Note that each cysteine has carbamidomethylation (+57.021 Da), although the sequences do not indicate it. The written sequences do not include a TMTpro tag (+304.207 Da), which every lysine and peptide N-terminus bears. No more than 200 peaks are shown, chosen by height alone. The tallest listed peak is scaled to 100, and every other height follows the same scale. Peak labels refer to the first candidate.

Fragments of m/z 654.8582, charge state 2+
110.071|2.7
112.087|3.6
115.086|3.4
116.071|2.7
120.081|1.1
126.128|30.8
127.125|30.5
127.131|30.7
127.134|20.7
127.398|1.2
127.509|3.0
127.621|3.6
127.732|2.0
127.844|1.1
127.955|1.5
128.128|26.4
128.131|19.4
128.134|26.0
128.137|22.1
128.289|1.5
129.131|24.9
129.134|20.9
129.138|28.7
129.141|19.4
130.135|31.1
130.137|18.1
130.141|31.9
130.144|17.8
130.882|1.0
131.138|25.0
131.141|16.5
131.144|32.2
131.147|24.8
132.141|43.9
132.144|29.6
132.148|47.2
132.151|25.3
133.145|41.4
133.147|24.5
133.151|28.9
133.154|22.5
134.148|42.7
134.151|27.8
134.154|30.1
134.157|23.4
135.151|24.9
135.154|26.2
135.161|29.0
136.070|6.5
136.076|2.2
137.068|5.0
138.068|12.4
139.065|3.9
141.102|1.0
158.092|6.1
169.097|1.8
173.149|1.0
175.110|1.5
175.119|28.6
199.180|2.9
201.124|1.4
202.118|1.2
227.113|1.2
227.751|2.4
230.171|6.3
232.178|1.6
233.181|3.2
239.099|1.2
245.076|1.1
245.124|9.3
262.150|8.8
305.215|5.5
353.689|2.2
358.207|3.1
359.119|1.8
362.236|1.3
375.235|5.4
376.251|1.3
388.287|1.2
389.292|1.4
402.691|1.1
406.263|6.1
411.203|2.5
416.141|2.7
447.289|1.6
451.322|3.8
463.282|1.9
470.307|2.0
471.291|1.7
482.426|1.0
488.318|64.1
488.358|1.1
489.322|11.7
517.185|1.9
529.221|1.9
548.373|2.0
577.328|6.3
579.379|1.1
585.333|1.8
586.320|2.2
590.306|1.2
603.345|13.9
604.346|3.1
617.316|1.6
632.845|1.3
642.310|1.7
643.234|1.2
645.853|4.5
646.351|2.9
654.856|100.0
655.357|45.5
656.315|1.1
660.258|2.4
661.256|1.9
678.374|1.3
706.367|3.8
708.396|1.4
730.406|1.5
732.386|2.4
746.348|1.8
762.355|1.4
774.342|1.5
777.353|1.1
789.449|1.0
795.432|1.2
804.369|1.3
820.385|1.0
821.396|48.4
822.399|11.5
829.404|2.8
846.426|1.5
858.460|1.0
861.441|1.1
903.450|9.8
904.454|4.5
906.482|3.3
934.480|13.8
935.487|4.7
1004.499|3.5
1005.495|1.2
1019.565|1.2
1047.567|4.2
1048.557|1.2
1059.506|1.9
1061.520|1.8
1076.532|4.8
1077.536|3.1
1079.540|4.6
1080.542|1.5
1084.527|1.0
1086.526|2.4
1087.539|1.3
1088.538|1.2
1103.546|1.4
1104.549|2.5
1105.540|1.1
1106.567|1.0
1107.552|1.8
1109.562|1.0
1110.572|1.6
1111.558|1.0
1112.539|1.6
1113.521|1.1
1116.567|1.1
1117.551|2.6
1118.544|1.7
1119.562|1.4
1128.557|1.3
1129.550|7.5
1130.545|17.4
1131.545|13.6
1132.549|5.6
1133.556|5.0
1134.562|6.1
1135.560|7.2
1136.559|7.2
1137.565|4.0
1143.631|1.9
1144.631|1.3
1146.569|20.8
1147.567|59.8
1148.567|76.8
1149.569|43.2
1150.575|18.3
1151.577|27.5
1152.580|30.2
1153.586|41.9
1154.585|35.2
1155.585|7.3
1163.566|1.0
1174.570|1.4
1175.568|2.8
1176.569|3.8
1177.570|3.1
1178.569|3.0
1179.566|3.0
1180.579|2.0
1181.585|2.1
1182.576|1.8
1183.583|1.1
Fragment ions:
- y1, 175.119
- y2, 262.150
- y3, 375.235
- y4, 488.318
- y5, 603.345
- y6, 732.386
- y7, 846.426
- y8, 903.450
- b1, 406.263
- b2, 463.282
- b3, 577.328
- b4, 706.367
- b5, 821.396
- b6, 934.480
- b7, 1047.567
- y1-NH3, 158.092
- y2-NH3, 245.124
- y3-NH3, 358.207
- y4-H2O, 470.307
- y4-NH3, 471.291
- y5-H2O, 585.333
- y5-NH3, 586.320
- y7-NH3, 829.404
- b5-NH3, 804.369
- a4, 678.374
- a6, 906.482
- a7, 1019.565
- parent-H2O++, 645.853
- parent++, 654.856
- NED internal, 359.119
- GNED internal, 416.141
- immonium R-NH3, 112.087
- intact tag, 305.215
- reporter ion, 126.128
- reporter ion, 127.125
- reporter ion, 127.131
- reporter ion, 127.134
- reporter ion, 128.128
- reporter ion, 128.131
- reporter ion, 128.134
- reporter ion, 128.137
- reporter ion, 129.131
- reporter ion, 129.134
- reporter ion, 129.138
- reporter ion, 129.141
- reporter ion, 130.135
- reporter ion, 130.137
- reporter ion, 130.141
- reporter ion, 130.144
- reporter ion, 131.138
- reporter ion, 131.141
- reporter ion, 131.144
- reporter ion, 131.147
- reporter ion, 132.141
- reporter ion, 132.144
- reporter ion, 132.148
- reporter ion, 132.151
- reporter ion, 133.145
- reporter ion, 133.147
- reporter ion, 133.151
- reporter ion, 133.154
- reporter ion, 134.148
- reporter ion, 134.151
- reporter ion, 134.154
- reporter ion, 134.157
- reporter ion, 135.151
- reporter ion, 135.154
- reporter ion, 135.161
- y4 isotope, 489.322
- y5 isotope, 604.346
- parent-H2O++ isotope, 646.351
- parent++ isotope, 655.357
- b5 isotope, 822.399
- y8 isotope, 904.454
- b6 isotope, 935.487
Sequence: TGNEDIISR 0.99
Modifications: only the fixed ones
Elemental formula: C48[13C]7H94N14[15N]2O20
Monoisotopic mass: 1307.7006 Da
Mass error: +1.0 ppm
Matched intensity: 69%
Backbone bonds with an ion: 8 of 8
From protein: Fanconi anemia group A protein (FANCA, O15360)
Residues: 1012-1020
Species: Homo sapiens
Measured neutral mass: 1307.702 Da
Order not shown by the fragments: none

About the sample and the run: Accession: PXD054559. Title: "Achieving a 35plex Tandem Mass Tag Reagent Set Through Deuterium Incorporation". The sample was sourced from Homo sapiens. Sample details: material: cells. Protease: trypsin. Precursors were fragmented using HCD.